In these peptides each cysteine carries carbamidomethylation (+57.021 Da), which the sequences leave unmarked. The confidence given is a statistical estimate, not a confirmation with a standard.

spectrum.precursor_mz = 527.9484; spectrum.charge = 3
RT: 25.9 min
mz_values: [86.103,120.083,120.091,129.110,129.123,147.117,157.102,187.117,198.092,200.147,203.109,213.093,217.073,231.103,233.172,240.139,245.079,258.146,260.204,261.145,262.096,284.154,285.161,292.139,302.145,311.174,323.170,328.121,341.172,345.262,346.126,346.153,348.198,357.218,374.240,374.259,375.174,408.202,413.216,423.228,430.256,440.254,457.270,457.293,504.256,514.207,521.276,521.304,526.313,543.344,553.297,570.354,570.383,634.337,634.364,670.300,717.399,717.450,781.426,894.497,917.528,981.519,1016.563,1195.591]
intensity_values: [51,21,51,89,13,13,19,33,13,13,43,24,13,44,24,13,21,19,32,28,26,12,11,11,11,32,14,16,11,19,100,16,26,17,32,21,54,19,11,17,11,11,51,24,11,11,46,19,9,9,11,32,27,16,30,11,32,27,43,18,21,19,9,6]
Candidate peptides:
  GVTEDVSLFIM[Oxidation]NLK [90%]
Mods: oxidation on M11
Formula: C70H116N16O23S
Matched intensity: 18%
Cleavages seen: 6 of 13
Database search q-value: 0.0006
Observed mass: 1580.823 Da
Stretches of unproven order: G1-T3, E4-S7, N12-K14
Peaks accounted for: 374.240 -> y3, 521.276 -> y4, 261.145 -> y4++, 634.364 -> y5, 781.426 -> y6, 894.497 -> y7, 258.146 -> b3, 357.218 -> y3-NH3, 504.256 -> y4-NH3, 240.139 -> b3-H2O, 670.300 -> b7-H2O, 120.083 -> F immonium

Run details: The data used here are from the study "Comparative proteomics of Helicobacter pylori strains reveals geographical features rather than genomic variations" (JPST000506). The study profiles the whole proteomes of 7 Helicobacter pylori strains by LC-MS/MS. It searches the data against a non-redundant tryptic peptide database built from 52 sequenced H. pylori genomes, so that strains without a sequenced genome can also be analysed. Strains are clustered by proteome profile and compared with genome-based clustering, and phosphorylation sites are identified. Recorded for this sample: organism: Helicobacter pylori. Digested with trypsin.